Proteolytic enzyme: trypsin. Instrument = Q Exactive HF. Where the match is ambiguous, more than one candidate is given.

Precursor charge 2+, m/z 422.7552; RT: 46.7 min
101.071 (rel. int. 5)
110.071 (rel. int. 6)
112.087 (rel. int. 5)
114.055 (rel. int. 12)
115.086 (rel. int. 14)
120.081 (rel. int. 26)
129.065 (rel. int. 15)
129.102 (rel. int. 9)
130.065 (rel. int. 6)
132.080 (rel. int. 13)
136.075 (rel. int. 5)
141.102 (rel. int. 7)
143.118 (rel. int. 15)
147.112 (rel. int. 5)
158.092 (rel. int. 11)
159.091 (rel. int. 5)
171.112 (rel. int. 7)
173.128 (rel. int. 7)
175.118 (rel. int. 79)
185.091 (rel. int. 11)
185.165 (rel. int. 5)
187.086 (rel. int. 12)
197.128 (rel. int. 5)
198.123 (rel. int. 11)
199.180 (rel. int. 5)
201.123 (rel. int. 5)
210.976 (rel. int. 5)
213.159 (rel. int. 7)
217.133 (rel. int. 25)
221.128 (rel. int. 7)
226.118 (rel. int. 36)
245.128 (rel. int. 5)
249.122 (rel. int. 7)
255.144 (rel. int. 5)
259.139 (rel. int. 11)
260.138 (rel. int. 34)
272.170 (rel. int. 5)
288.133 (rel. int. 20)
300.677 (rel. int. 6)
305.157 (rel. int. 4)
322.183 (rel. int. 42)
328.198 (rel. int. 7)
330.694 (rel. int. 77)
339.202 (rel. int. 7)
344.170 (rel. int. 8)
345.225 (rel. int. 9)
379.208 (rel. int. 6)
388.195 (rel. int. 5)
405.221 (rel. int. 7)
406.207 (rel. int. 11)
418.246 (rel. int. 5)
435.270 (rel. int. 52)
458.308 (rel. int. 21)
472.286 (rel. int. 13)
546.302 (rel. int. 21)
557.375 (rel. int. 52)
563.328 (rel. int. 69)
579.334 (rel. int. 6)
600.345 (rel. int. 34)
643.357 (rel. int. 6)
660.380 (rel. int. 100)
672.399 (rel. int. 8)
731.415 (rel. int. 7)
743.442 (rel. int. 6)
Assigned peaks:
  175.118 y1+
  345.225 y3+
  458.308 y4+
  557.375 y5+
  288.133 b2+
  158.092 y1-NH3+
  328.198 y3-NH3+
  260.138 a2+
  112.087 immonium R-NH3
  159.091 immonium W
Assignment: TWVLLGR
Match confidence: 98%
Modifications: none
Calculated monoisotopic mass: 843.4967 Da
Precursor mass error: -1.0 ppm
Bonds covered: 4 of 6
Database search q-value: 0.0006
Neutral mass: 843.496 Da
Order not shown by the fragments: T1-W2, L5-G6